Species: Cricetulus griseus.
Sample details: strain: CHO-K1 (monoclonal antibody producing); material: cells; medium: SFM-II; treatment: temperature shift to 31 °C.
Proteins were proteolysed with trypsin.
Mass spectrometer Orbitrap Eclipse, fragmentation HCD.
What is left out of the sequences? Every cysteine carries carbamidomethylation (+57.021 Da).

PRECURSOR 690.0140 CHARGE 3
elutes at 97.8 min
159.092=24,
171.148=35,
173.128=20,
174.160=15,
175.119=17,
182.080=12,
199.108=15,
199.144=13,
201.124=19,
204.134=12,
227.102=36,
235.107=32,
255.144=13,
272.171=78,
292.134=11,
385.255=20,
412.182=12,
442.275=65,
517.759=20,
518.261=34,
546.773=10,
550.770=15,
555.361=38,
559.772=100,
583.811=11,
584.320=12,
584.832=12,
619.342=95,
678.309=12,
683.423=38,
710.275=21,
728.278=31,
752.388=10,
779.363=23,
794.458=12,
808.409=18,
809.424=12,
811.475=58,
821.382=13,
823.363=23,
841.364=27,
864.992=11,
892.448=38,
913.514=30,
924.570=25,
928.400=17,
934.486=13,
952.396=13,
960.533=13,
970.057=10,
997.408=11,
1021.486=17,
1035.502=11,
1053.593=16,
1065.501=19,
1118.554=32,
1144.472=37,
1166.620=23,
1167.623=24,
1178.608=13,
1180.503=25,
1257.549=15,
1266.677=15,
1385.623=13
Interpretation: HSVDSDSLSSELQQLGLPR (prob. 99%)
PTMs: none
Molecular formula: C86H142N26O33
Error: -1.5 ppm
Matched intensity: 38%
Cleavages seen: 12 of 18
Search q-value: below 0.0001
Observed mass: 2067.020 Da
Order not shown by the fragments: H1-S7
Ions assigned:
175.119 y1+
255.144 y2-NH3+
272.171 y2+
385.255 y3+
412.182 b8-H2O++
442.275 y4+
555.361 y5+
683.423 y6+
710.275 b7-H2O+
728.278 b7+
794.458 y7-NH3+
811.475 y7+
823.363 b8-H2O+
841.364 b8+
924.570 y8+
928.400 b9+
997.408 b10-H2O+
1053.593 y9+
1144.472 b11+
1257.549 b12+
1385.623 b13+
Probable co-eluting peptide: DFPELTMEVDGK, charge 2, m/z 690.82; its peaks: y2+ 204.134, y6+ 678.309, y7+ 779.363, y8+ 892.448, y9+ 1021.486